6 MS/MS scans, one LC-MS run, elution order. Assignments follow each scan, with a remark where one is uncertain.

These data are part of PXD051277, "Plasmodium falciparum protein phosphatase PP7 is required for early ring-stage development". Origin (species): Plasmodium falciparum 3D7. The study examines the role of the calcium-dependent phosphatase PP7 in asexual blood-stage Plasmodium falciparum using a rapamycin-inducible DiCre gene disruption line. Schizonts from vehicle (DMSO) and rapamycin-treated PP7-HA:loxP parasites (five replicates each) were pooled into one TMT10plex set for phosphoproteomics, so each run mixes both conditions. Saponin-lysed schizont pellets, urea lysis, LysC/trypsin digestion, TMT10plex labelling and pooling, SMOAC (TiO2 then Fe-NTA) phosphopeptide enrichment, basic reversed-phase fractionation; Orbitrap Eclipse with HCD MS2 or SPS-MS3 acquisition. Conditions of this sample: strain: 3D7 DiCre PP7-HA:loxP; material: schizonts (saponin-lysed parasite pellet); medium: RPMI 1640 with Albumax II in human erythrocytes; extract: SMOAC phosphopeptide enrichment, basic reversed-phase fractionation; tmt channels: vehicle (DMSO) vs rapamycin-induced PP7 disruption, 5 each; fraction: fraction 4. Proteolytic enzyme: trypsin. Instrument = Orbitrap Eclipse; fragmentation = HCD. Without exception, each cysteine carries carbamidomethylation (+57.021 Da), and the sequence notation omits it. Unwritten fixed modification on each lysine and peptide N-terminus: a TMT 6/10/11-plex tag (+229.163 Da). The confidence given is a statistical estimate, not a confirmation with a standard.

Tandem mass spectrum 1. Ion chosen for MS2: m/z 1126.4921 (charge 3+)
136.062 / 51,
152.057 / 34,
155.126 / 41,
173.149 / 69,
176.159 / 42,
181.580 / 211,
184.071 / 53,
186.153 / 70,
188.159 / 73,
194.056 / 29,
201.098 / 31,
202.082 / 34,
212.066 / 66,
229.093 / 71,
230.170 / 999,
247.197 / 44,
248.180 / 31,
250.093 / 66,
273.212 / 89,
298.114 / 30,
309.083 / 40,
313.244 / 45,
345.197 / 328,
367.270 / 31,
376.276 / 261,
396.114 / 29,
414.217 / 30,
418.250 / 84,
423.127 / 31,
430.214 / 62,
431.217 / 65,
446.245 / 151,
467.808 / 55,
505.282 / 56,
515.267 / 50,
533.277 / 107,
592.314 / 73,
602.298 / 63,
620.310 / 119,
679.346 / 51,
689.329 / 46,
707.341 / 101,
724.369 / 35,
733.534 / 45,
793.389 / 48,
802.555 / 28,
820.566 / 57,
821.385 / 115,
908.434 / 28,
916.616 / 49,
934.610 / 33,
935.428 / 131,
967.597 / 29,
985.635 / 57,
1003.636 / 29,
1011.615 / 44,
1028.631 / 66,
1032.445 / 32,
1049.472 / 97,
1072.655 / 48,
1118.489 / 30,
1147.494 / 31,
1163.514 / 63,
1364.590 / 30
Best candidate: DTSSSNNNNSNNNNNNS[Phospho]SSS[Phospho]NSKK at M+1, probability 0.30; DTSSSNNNNSNNNNNNSSS[Phospho]S[Phospho]NSKK at M+1, probability 0.25; DTSSSNNNNSNNNNNNSS[Phospho]SS[Phospho]NSKK at M+1, probability 0.20; DTSSSNNNNSNNNNNNS[Phospho]S[Phospho]SSNSKK at M+1, probability 0.05
The site of the modification is ambiguous.
Matched peaks, assuming the first:
136.062 / 51 = ?,
152.057 / 34 = ?,
155.126 / 41 = ?,
173.149 / 69 = ?,
176.159 / 42 = ?,
181.580 / 211 = ?,
184.071 / 53 = int SN-H2O,
186.153 / 70 = ?,
188.159 / 73 = ?,
194.056 / 29 = ?,
201.098 / 31 = int NN-CO,
202.082 / 34 = int SN,
212.066 / 66 = ?,
229.093 / 71 = int NN,
230.170 / 999 = tag ion,
247.197 / 44 = ?,
248.180 / 31 = ?,
250.093 / 66 = ?,
273.212 / 89 = ?,
298.114 / 30 = ?,
309.083 / 40 = ?,
313.244 / 45 = ?,
345.197 / 328 = b1+,
367.270 / 31 = y2++,
376.276 / 261 = y1+,
396.114 / 29 = ?,
414.217 / 30 = ?,
418.250 / 84 = a2+,
423.127 / 31 = ?,
430.214 / 62 = ?,
431.217 / 65 = ?,
446.245 / 151 = b2+,
467.808 / 55 = y4++,
505.282 / 56 = a3+,
515.267 / 50 = b3-H2O+,
533.277 / 107 = b3+,
592.314 / 73 = a4+,
602.298 / 63 = b4-H2O+,
620.310 / 119 = b4+,
679.346 / 51 = a5+,
689.329 / 46 = b5-H2O+,
707.341 / 101 = b5+,
724.369 / 35 = ?,
733.534 / 45 = y2+,
793.389 / 48 = a6+,
802.555 / 28 = y3-H2O+,
820.566 / 57 = y3+,
821.385 / 115 = b6+,
908.434 / 28 = ?,
916.616 / 49 = ?,
934.610 / 33 = y4+,
935.428 / 131 = b7+,
967.597 / 29 = ?,
985.635 / 57 = ?,
1003.636 / 29 = y5-H3PO4+,
1011.615 / 44 = ?,
1028.631 / 66 = ?,
1032.445 / 32 = b8-NH3+,
1049.472 / 97 = b8+,
1072.655 / 48 = ?,
1118.489 / 30 = ?,
1147.494 / 31 = ?,
1163.514 / 63 = b9+,
1364.590 / 30 = b11+

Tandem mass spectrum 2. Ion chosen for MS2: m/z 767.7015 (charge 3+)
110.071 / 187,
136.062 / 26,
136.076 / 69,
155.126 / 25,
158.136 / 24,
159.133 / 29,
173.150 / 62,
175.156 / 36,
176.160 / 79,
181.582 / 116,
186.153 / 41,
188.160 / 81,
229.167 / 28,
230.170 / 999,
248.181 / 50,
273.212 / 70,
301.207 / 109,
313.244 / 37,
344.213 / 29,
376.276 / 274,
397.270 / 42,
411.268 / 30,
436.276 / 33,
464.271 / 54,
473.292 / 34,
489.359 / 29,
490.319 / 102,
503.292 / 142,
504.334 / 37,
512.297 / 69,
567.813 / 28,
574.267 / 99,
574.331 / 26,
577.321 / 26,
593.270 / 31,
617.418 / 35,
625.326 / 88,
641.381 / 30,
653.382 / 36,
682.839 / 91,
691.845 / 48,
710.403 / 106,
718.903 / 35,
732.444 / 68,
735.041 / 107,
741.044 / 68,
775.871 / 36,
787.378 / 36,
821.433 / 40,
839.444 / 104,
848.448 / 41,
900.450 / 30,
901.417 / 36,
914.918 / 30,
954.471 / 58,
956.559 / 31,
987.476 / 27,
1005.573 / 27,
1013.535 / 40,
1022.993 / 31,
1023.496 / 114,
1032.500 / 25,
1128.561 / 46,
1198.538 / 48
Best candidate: AYKS[Phospho]DEDDEGYNK, probability 0.99
Calculated monoisotopic mass: 2300.0818 Da | Intensity explained: 58% | Peptide ends: one end was not made by the enzyme | Order not shown by the fragments: S4-D5, E6-D7
Matched peaks:
110.071 / 187 = ?,
136.062 / 26 = ?,
136.076 / 69 = immonium Y,
155.126 / 25 = ?,
158.136 / 24 = ?,
159.133 / 29 = ?,
173.150 / 62 = ?,
175.156 / 36 = ?,
176.160 / 79 = ?,
181.582 / 116 = ?,
186.153 / 41 = ?,
188.160 / 81 = ?,
229.167 / 28 = ?,
230.170 / 999 = tag ion,
248.181 / 50 = ?,
273.212 / 70 = a1+,
301.207 / 109 = b1+,
313.244 / 37 = ?,
344.213 / 29 = ?,
376.276 / 274 = y1+,
397.270 / 42 = ?,
411.268 / 30 = b3++,
436.276 / 33 = a2+,
464.271 / 54 = b2+,
473.292 / 34 = y2-NH3+,
489.359 / 29 = ?,
490.319 / 102 = y2+,
503.292 / 142 = b5-H3PO4++,
504.334 / 37 = ?,
512.297 / 69 = ?,
567.813 / 28 = b6-H3PO4++,
574.267 / 99 = ?,
574.331 / 26 = ?,
577.321 / 26 = ?,
593.270 / 31 = ?,
617.418 / 35 = ?,
625.326 / 88 = b7-H3PO4++,
641.381 / 30 = ?,
653.382 / 36 = y3+,
682.839 / 91 = b8-H3PO4++,
691.845 / 48 = ?,
710.403 / 106 = y4+,
718.903 / 35 = ?,
732.444 / 68 = ?,
735.041 / 107 = precursor-H3PO4+++,
741.044 / 68 = ?,
775.871 / 36 = b10-H3PO4++,
787.378 / 36 = ?,
821.433 / 40 = y5-H2O+,
839.444 / 104 = y5+,
848.448 / 41 = ?,
900.450 / 30 = ?,
901.417 / 36 = ?,
914.918 / 30 = ?,
954.471 / 58 = y6+,
956.559 / 31 = ?,
987.476 / 27 = ?,
1005.573 / 27 = b5-H3PO4+,
1013.535 / 40 = ?,
1022.993 / 31 = ?,
1023.496 / 114 = ?,
1032.500 / 25 = ?,
1128.561 / 46 = ?,
1198.538 / 48 = y8+

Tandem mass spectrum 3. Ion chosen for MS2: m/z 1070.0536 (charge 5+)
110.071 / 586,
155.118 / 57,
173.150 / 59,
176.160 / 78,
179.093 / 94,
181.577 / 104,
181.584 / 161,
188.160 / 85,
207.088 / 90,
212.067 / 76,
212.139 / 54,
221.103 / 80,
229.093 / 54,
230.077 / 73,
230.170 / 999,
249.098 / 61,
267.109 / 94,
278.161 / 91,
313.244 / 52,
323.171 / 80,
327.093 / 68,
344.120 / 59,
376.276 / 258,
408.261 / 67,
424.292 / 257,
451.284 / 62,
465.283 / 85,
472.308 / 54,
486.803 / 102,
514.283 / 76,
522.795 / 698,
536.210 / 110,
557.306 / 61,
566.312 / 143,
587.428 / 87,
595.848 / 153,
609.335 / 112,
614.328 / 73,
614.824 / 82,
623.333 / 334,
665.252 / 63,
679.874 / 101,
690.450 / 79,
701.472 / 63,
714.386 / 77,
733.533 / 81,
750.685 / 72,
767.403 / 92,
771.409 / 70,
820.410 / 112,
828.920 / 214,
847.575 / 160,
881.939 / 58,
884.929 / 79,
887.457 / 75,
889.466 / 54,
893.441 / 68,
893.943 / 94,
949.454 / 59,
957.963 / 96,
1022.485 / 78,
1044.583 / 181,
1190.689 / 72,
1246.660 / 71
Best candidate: KNNNDSNLS[Phospho]NDEEEHS[Phospho]VDDEGS[Phospho]INNDNDNNDNNDNKK, probability 0.95
Calculated monoisotopic mass: 5345.2352 Da | Intensity explained: 72% | Order not shown by the fragments: S9-D26, N27-D28, N29-D31, N32-D34
Matched peaks:
110.071 / 586 = immonium H,
155.118 / 57 = ?,
173.150 / 59 = ?,
176.160 / 78 = ?,
179.093 / 94 = ?,
181.577 / 104 = ?,
181.584 / 161 = ?,
188.160 / 85 = ?,
207.088 / 90 = ?,
212.067 / 76 = ?,
212.139 / 54 = ?,
221.103 / 80 = ?,
229.093 / 54 = int NN,
230.077 / 73 = int ND,
230.170 / 999 = tag ion,
249.098 / 61 = int EH-H2O,
267.109 / 94 = int EH,
278.161 / 91 = ?,
313.244 / 52 = ?,
323.171 / 80 = ?,
327.093 / 68 = ?,
344.120 / 59 = int NND,
376.276 / 258 = y1+,
408.261 / 67 = b3++,
424.292 / 257 = y3++,
451.284 / 62 = ?,
465.283 / 85 = b4++,
472.308 / 54 = int NK,
486.803 / 102 = ?,
514.283 / 76 = b5-NH3++,
522.795 / 698 = b5++,
536.210 / 110 = ?,
557.306 / 61 = b6-H2O++,
566.312 / 143 = b6++,
587.428 / 87 = b1+,
595.848 / 153 = y6++,
609.335 / 112 = ?,
614.328 / 73 = b7-H2O++,
614.824 / 82 = b7-NH3++,
623.333 / 334 = b7++,
665.252 / 63 = ?,
679.874 / 101 = b8++,
690.450 / 79 = ?,
701.472 / 63 = b2+,
714.386 / 77 = b9-H3PO4++,
733.533 / 81 = y2+,
750.685 / 72 = ?,
767.403 / 92 = y9++,
771.409 / 70 = b10-H3PO4++,
820.410 / 112 = ?,
828.920 / 214 = b11-H3PO4++,
847.575 / 160 = y3+,
881.939 / 58 = y11++,
884.929 / 79 = ?,
887.457 / 75 = ?,
889.466 / 54 = ?,
893.441 / 68 = b12-H3PO4++,
893.943 / 94 = b12-H3PO4++ isotope,
949.454 / 59 = ?,
957.963 / 96 = b13-H3PO4++,
1022.485 / 78 = b14-H3PO4++,
1044.583 / 181 = b5+,
1190.689 / 72 = y6+,
1246.660 / 71 = ?

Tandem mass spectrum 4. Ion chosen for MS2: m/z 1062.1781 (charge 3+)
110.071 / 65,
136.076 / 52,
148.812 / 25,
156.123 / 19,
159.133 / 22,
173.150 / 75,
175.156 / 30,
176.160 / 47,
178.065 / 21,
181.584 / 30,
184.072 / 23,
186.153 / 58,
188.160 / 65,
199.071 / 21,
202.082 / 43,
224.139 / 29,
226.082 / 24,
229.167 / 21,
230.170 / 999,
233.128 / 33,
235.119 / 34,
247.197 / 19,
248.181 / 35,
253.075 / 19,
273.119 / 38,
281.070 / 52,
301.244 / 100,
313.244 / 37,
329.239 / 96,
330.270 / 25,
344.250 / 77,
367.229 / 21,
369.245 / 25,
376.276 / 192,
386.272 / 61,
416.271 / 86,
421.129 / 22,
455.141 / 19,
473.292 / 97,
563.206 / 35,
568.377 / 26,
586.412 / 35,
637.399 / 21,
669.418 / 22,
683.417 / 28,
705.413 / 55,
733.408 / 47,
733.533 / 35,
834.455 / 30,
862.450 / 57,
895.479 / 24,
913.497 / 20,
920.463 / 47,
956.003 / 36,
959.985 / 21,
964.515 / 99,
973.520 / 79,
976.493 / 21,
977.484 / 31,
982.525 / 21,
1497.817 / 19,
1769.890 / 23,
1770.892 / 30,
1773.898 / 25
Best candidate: VSGPYEN[Deamidated]S[Phospho]ENSNVTSESEETKK at M+1, probability 0.30; VSGPYENS[Phospho]ENSN[Deamidated]VTSESEETKK at M+1, probability 0.25; VSGPYENS[Phospho]EN[Deamidated]SNVTSESEETKK at M+1, probability 0.20
Matched peaks, assuming the first:
110.071 / 65 = ?,
136.076 / 52 = immonium Y,
148.812 / 25 = ?,
156.123 / 19 = ?,
159.133 / 22 = ?,
173.150 / 75 = ?,
175.156 / 30 = ?,
176.160 / 47 = ?,
178.065 / 21 = ?,
181.584 / 30 = ?,
184.072 / 23 = ?,
186.153 / 58 = ?,
188.160 / 65 = ?,
199.071 / 21 = ?,
202.082 / 43 = ?,
224.139 / 29 = ?,
226.082 / 24 = ?,
229.167 / 21 = ?,
230.170 / 999 = tag ion,
233.128 / 33 = ?,
235.119 / 34 = ?,
247.197 / 19 = ?,
248.181 / 35 = ?,
253.075 / 19 = ?,
273.119 / 38 = ?,
281.070 / 52 = ?,
301.244 / 100 = a1+,
313.244 / 37 = ?,
329.239 / 96 = b1+,
330.270 / 25 = ?,
344.250 / 77 = ?,
367.229 / 21 = ?,
369.245 / 25 = ?,
376.276 / 192 = y1+,
386.272 / 61 = ?,
416.271 / 86 = b2+,
421.129 / 22 = ?,
455.141 / 19 = ?,
473.292 / 97 = b3+,
563.206 / 35 = ?,
568.377 / 26 = ?,
586.412 / 35 = ?,
637.399 / 21 = ?,
669.418 / 22 = ?,
683.417 / 28 = ?,
705.413 / 55 = a5+,
733.408 / 47 = b5+,
733.533 / 35 = y2+,
834.455 / 30 = a6+,
862.450 / 57 = b6+,
895.479 / 24 = ?,
913.497 / 20 = ?,
920.463 / 47 = ?,
956.003 / 36 = y13++,
959.985 / 21 = ?,
964.515 / 99 = ?,
973.520 / 79 = ?,
976.493 / 21 = ?,
977.484 / 31 = b7+,
982.525 / 21 = ?,
1497.817 / 19 = ?,
1769.890 / 23 = ?,
1770.892 / 30 = ?,
1773.898 / 25 = ?

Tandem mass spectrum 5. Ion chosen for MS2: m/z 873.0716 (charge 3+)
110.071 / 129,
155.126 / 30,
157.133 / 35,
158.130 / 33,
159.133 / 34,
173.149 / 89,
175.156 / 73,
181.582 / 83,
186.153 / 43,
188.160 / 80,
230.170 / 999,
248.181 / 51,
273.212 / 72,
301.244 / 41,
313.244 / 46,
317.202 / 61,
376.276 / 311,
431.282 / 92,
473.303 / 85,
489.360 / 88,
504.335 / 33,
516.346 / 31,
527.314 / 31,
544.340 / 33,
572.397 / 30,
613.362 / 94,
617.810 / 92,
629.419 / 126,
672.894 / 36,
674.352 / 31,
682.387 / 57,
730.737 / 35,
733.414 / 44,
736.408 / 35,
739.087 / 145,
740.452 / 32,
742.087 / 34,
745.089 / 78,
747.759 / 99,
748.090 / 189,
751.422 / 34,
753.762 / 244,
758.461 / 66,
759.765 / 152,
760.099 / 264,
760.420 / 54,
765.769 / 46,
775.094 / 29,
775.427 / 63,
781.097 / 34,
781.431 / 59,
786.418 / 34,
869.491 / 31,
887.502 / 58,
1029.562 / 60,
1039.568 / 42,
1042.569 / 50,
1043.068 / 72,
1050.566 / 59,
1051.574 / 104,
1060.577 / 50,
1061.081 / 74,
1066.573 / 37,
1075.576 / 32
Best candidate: SRAS[Phospho]S[Phospho]TS[Phospho]KYEEGM[Oxidation]LK, probability 0.20; SRAS[Phospho]S[Phospho]T[Phospho]SKYEEGM[Oxidation]LK, probability 0.10; SRAS[Phospho]ST[Phospho]S[Phospho]KYEEGM[Oxidation]LK, probability 0.10; SRAS[Phospho]S[Phospho]TSKY[Phospho]EEGM[Oxidation]LK, probability 0.10
The site of the modification is ambiguous.
Matched peaks, assuming the first:
110.071 / 129 = ?,
155.126 / 30 = ?,
157.133 / 35 = ?,
158.130 / 33 = ?,
159.133 / 34 = ?,
173.149 / 89 = ?,
175.156 / 73 = ?,
181.582 / 83 = ?,
186.153 / 43 = ?,
188.160 / 80 = ?,
230.170 / 999 = tag ion,
248.181 / 51 = ?,
273.212 / 72 = ?,
301.244 / 41 = ?,
313.244 / 46 = ?,
317.202 / 61 = b1+,
376.276 / 311 = y1+,
431.282 / 92 = ?,
473.303 / 85 = b2+,
489.360 / 88 = y2+,
504.335 / 33 = ?,
516.346 / 31 = a3+,
527.314 / 31 = b3-NH3+,
544.340 / 33 = b3+,
572.397 / 30 = y3-CH4SO+,
613.362 / 94 = b4-H3PO4+,
617.810 / 92 = ?,
629.419 / 126 = y4-CH4SO+,
672.894 / 36 = ?,
674.352 / 31 = ?,
682.387 / 57 = ?,
730.737 / 35 = ?,
733.414 / 44 = ?,
736.408 / 35 = ?,
739.087 / 145 = ?,
740.452 / 32 = ?,
742.087 / 34 = ?,
745.089 / 78 = ?,
747.759 / 99 = ?,
748.090 / 189 = ?,
751.422 / 34 = ?,
753.762 / 244 = ?,
758.461 / 66 = y5-CH4SO+,
759.765 / 152 = ?,
760.099 / 264 = ?,
760.420 / 54 = ?,
765.769 / 46 = ?,
775.094 / 29 = ?,
775.427 / 63 = ?,
781.097 / 34 = ?,
781.431 / 59 = ?,
786.418 / 34 = ?,
869.491 / 31 = ?,
887.502 / 58 = y6-CH4SO+,
1029.562 / 60 = ?,
1039.568 / 42 = ?,
1042.569 / 50 = ?,
1043.068 / 72 = ?,
1050.566 / 59 = y7-CH4SO+,
1051.574 / 104 = ?,
1060.577 / 50 = ?,
1061.081 / 74 = ?,
1066.573 / 37 = ?,
1075.576 / 32 = ?

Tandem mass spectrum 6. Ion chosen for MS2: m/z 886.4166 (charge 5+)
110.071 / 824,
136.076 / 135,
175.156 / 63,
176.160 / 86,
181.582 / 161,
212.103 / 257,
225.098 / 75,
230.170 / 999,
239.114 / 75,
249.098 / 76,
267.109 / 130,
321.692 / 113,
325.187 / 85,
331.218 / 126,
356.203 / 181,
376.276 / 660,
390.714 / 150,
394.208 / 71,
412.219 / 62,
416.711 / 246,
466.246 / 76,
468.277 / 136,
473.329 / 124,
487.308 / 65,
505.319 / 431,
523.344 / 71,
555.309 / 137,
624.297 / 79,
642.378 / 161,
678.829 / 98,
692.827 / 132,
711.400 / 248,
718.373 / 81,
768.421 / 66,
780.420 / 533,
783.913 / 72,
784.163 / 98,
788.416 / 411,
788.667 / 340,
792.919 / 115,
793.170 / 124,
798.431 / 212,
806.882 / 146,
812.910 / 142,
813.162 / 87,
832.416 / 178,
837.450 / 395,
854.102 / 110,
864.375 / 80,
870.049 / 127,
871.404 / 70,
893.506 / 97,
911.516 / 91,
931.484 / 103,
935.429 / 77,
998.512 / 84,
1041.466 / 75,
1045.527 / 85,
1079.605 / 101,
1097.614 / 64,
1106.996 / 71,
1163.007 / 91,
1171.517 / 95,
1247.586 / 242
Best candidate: THSYNVNSDHLDEQNNNEHELTSPNISVLSS[Phospho]HEK at M+1, probability 0.90; THSYNVNSDHLDEQNNNEHELTSPNISVLS[Phospho]SHEK at M+1, probability 0.05
The site of the modification is ambiguous.
Calculated monoisotopic mass: 4426.0505 Da | Intensity explained: 62% | Order not shown by the fragments: S8-D9, L11-D12, N15-S31
Matched peaks, assuming the first:
110.071 / 824 = immonium H,
136.076 / 135 = immonium Y,
175.156 / 63 = ?,
176.160 / 86 = ?,
181.582 / 161 = ?,
212.103 / 257 = int PN,
225.098 / 75 = int HS,
230.170 / 999 = tag ion,
239.114 / 75 = int EH-CO,
249.098 / 76 = int EH-H2O,
267.109 / 130 = int EH,
321.692 / 113 = y3++,
325.187 / 85 = int PNI,
331.218 / 126 = b1+,
356.203 / 181 = y4-H3PO4++,
376.276 / 660 = y1+,
390.714 / 150 = ?,
394.208 / 71 = ?,
412.219 / 62 = int SPNI,
416.711 / 246 = b5++,
466.246 / 76 = b6++,
468.277 / 136 = b2+,
473.329 / 124 = ?,
487.308 / 65 = y2-H2O+,
505.319 / 431 = y2+,
523.344 / 71 = ?,
555.309 / 137 = b3+,
624.297 / 79 = b9++,
642.378 / 161 = y3+,
678.829 / 98 = ?,
692.827 / 132 = b10++,
711.400 / 248 = y4-H3PO4+,
718.373 / 81 = b4+,
768.421 / 66 = ?,
780.420 / 533 = ?,
783.913 / 72 = ?,
784.163 / 98 = ?,
788.416 / 411 = ?,
788.667 / 340 = ?,
792.919 / 115 = ?,
793.170 / 124 = ?,
798.431 / 212 = y5-H3PO4+,
806.882 / 146 = b12++,
812.910 / 142 = ?,
813.162 / 87 = ?,
832.416 / 178 = b5+,
837.450 / 395 = ?,
854.102 / 110 = ?,
864.375 / 80 = ?,
870.049 / 127 = ?,
871.404 / 70 = b13++,
893.506 / 97 = ?,
911.516 / 91 = y6-H3PO4+,
931.484 / 103 = b6+,
935.429 / 77 = b14++,
998.512 / 84 = ?,
1041.466 / 75 = ?,
1045.527 / 85 = b7+,
1079.605 / 101 = ?,
1097.614 / 64 = y8-H3PO4+,
1106.996 / 71 = ?,
1163.007 / 91 = ?,
1171.517 / 95 = ?,
1247.586 / 242 = b9+